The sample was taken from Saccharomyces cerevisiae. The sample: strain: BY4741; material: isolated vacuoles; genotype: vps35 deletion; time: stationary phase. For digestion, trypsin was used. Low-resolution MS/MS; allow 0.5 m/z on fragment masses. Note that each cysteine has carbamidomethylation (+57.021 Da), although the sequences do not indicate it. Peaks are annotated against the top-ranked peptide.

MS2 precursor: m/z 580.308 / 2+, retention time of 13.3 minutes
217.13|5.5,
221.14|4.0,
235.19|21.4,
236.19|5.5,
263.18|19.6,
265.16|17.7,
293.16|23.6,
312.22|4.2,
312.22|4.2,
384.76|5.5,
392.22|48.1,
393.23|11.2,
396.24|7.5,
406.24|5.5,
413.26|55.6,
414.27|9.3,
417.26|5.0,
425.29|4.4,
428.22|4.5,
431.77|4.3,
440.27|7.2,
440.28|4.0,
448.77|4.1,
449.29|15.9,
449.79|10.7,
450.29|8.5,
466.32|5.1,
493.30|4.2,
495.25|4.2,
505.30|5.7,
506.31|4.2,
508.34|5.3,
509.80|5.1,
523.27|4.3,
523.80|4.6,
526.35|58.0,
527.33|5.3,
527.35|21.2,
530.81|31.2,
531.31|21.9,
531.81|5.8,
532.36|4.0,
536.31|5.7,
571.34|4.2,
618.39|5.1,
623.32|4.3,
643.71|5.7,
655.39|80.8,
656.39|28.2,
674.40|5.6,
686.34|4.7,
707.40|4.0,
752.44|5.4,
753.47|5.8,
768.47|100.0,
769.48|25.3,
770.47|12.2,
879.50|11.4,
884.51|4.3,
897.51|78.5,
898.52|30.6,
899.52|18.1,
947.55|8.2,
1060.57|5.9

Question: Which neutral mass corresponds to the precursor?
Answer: It comes to 1158.601 Da, via (m/z − 1.00728) × 2.

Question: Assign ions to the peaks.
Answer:
312.22 → y2
413.26 → y3
526.35 → y4
655.39 → y5
768.47 → y6
384.76 → y6^2
897.51 → y7
449.29 → y7^2
1060.57 → y8
530.81 → y8^2
263.18 → b2
392.22 → b3
505.30 → b4
396.24 → y3-NH3
508.34 → y4-H2O
879.50 → y7-H2O
235.19 → a2
571.34 → prec-H2O^2
393.23 → b3 isotope
414.27 → y3 isotope
527.33 → y4 isotope
656.39 → y5 isotope
769.48 → y6 isotope
898.52 → y7 isotope

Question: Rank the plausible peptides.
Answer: VYELELTHR
Confidence: 99%

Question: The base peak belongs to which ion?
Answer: mz=768.47; ion=y6; description=the last 6 residues (LELTHR), charge 1+